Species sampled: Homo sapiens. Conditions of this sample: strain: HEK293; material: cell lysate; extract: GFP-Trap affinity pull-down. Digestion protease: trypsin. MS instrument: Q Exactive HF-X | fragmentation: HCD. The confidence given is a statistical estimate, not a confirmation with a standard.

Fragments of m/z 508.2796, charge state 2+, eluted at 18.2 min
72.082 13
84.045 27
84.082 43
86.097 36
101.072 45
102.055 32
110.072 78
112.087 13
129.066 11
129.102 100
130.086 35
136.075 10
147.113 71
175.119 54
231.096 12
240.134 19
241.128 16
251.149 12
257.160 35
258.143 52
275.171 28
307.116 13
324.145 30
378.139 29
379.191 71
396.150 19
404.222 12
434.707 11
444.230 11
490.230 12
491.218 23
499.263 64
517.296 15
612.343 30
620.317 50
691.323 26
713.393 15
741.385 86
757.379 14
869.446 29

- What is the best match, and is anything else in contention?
  RVQDLEQK
Confidence: confident
Lower-ranked matches: none

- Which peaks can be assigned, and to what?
  72.082 imm V, 84.045 imm E-H2O, 84.082 imm K-NH3, 86.097 imm L/I, 101.072 imm Q, 102.055 imm E, 112.087 imm R-NH3, 129.102 y1-H2O, 130.086 y1-NH3, 147.113 y1, 241.128 b4-H2O 2+, 257.160 y2-H2O, 258.143 y2-NH3, 275.171 y2, 499.263 b4, 517.296 y4, 612.343 b5, 713.393 a6, 741.385 b6, 869.446 b7

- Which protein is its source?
  Signal transducer and activator of transcription 3 (STAT3, P40763), residues 154 to 161.

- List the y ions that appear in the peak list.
  y1, y2 and y4.

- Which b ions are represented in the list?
  b4, b5, b6 and b7.

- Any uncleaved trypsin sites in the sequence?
  The missed-cleavage count is 1, with no cut after R1.